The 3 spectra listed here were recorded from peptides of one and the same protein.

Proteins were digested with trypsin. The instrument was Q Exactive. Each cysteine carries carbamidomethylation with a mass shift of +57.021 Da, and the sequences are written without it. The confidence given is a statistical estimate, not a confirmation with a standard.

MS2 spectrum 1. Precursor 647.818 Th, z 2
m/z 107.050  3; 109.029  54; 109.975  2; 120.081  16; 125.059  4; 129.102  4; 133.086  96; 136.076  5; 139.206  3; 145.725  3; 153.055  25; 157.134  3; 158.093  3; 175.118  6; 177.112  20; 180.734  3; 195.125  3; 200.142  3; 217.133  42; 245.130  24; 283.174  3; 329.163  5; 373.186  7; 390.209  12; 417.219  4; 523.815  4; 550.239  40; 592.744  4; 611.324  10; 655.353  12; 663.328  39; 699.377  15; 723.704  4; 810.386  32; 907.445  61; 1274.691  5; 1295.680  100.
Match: (pyro)-QYIPFLCGSAR [secure, 99%]
Fragment matches:
ion	m/z
y1	175.118
y4	390.209
y5	550.239
y6	663.328
y7	810.386
y8	907.445
y1-NH3	158.093
y4-NH3	373.186
F immonium	120.081
Y immonium	136.076

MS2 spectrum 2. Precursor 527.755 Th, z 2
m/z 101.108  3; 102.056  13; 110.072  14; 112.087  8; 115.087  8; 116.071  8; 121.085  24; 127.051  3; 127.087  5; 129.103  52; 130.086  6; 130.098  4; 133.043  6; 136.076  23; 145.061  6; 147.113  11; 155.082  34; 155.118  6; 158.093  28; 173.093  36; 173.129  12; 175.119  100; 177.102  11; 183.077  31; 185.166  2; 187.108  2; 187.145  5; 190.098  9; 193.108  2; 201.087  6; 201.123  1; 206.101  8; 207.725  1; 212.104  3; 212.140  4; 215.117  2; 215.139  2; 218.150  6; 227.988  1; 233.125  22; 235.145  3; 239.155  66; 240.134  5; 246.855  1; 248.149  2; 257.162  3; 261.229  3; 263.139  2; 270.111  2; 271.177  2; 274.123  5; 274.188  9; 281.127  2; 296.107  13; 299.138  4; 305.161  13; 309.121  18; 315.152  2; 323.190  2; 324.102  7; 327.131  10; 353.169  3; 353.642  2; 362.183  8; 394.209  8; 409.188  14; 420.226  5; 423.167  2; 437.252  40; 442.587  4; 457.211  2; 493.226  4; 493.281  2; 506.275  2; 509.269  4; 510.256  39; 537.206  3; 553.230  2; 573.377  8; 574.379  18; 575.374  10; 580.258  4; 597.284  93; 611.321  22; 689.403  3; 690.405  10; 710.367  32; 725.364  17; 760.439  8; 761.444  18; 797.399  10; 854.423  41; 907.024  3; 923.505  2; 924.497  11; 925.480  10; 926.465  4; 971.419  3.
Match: EAGSLCYVR [secure, 99%]
Fragment matches:
ion	m/z
y1	175.119
y2	274.188
y3	437.252
y4	597.284
y5	710.367
y6	797.399
y7	854.423
b2	201.087
y1-NH3	158.093
y2-NH3	257.162
y3-NH3	420.226
y4-NH3	580.258
b2-H2O	183.077
b4-H2O	327.131
a1	102.056
a2	173.093
int(GS-H2O)	127.051
int(GS)	145.061
int(SL-CO)	173.129
int(SL)	201.123
int(YV-CO)	235.145
int(YV)	263.139
int(LC)	274.123
int(CY-CO)	296.107
int(CY)	324.102
R-NH3 immonium	112.087
C(cam) immonium	133.043
Y immonium	136.076

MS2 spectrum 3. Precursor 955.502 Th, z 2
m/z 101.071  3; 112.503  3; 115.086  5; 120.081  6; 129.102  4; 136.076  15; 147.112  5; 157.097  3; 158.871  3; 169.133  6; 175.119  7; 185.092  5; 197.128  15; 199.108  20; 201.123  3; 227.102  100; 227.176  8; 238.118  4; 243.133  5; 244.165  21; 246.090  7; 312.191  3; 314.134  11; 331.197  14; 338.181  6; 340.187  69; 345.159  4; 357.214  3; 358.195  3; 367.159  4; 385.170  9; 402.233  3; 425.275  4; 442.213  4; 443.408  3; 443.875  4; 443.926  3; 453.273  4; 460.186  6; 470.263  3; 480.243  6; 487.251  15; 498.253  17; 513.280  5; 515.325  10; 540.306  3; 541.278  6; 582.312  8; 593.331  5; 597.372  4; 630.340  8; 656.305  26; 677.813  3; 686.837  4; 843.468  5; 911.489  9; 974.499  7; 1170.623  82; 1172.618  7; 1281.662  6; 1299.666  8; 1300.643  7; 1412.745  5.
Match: ASPELLEPVMNVDIASPK [secure, 99%]
Fragment matches:
ion	m/z
y1	147.112
y2	244.165
y3	331.197
y4	402.233
y5	515.325
y6	630.340
y8	843.468
y9	974.499
y11	1170.623
y12	1299.666
y13	1412.745
b4	385.170
b5	498.253
y1-H2O	129.102
y12-H2O	1281.662
b3-H2O	238.118
b4-H2O	367.159
b5-H2O	480.243
b6-H2O	593.331
a5	470.263
int(SPE)	314.134
int(PEL)	340.187
int(VMN)	345.159
int(PVMN)	442.213
int(PELL)	453.273
int(MNVD)	460.186
int(PVMNV)	541.278
int(PELLE)	582.312
int(PVMNVD)	656.305

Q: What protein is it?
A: Elongation factor G (fusA, A0A0B7GWM9, Treponema phagedenis).

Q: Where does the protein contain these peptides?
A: QYIPFLCGSAR (248-258), EAGSLCYVR (316-324), ASPELLEPVMNVDIASPK (599-616).

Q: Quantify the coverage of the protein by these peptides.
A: 38 out of 685 residues (6%).